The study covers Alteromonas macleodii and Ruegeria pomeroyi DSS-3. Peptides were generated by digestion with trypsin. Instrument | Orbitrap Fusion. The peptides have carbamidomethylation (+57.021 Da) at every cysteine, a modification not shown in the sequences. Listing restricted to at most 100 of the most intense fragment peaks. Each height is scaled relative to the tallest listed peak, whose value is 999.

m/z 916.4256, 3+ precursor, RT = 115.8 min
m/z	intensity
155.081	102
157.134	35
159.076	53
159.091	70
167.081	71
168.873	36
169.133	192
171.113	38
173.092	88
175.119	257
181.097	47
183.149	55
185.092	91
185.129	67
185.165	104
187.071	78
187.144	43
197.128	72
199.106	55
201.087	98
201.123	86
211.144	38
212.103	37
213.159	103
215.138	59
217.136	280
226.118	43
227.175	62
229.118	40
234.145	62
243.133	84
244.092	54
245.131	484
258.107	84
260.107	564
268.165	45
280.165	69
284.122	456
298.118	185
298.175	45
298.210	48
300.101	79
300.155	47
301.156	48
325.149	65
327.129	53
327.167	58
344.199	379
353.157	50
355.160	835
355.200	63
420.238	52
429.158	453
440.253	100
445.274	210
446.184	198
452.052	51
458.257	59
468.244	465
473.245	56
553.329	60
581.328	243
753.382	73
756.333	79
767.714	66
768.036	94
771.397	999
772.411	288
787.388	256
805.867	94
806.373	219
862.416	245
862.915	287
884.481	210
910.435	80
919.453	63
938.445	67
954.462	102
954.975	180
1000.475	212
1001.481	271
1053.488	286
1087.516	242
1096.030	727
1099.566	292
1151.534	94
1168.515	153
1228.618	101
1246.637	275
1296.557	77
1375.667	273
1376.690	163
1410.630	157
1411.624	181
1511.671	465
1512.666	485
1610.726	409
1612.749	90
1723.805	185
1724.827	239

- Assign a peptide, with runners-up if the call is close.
  [-17.0265]-QWMQPGEAIIVTNQDHEANSGPWR 0.99

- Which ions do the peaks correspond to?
  159.09 imm(W), 175.12 y1, 258.11 int GEA, 284.12 int PGE, 298.12 b2, 298.21 int AII, 355.16 int PGEA, 429.16 b3, 446.18 int WMQ, 458.26 y3, 468.24 int PGEAI, 581.33 int PGEAII, 756.33 y13^2, 787.39 y7, 805.87 y14^2, 862.42 y15^2, 862.92 y15^2 M+1, 910.44 prec-H2O^3, 954.46 y17^2, 1053.49 y9, 1087.52 y20-NH3^2, 1096.03 y20^2, 1151.53 y21-NH3^2, 1168.52 y10, 1296.56 y11, 1410.63 y12, 1411.62 y12 M+1, 1511.67 y13, 1512.67 y13 M+1, 1610.73 y14, 1723.81 y15
Likely co-fragmented peptide: LMVLEFSQLPNDGLQK (2+, m/z 916.48): 245.13 b2, 344.20 b3, 445.27 y4, 771.40 y7, 884.48 y8, 1099.57 y10, 1246.64 y11